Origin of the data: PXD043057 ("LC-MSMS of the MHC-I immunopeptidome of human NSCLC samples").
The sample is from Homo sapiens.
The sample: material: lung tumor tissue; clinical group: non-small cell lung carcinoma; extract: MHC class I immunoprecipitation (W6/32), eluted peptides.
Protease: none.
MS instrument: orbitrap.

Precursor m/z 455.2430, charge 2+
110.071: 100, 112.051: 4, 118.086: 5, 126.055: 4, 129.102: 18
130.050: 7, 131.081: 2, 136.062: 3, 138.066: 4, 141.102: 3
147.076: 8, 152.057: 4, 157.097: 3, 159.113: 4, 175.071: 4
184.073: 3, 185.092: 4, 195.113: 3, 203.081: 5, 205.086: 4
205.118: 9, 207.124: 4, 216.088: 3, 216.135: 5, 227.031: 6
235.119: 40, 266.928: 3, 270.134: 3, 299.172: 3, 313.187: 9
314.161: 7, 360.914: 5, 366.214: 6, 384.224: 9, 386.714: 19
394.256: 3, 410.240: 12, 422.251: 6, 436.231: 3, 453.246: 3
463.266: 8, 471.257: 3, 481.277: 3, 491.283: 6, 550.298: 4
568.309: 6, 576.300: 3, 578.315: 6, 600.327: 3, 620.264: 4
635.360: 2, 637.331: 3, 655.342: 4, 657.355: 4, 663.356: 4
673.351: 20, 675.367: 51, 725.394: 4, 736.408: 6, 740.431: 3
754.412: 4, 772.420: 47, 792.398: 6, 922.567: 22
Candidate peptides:
* HPPSKASSV (99%)
Mods: none
Elemental formula: C39H64N12O13
Precursor error: -0.1 ppm
Intensity explained: 66%
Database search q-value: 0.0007
Observed mass: 908.471 Da
Interpreted peaks:
  118.086 y(1)
  205.118 y(2)
  491.283 y(5)
  578.315 y(6)
  675.367 y(7)
  772.420 y(8)
  386.714 y(8)(2+)
  235.119 b(2)
  792.398 b(8)
  657.355 y(7)-18
  754.412 y(8)-18
  314.161 b(3)-18
  600.327 b(6)-18
  207.124 a(2)
  147.076 internal-SS-28
  157.097 internal-PS-28
  175.071 internal-SS
  185.092 internal-PS
  195.113 internal-PP
  216.135 internal-SK
  313.187 internal-PSK
  384.224 internal-PSKA
  410.240 internal-PPSK
  471.257 internal-PSKAS
  481.277 internal-PPSKA
  568.309 internal-PPSKAS
  110.071 immonium H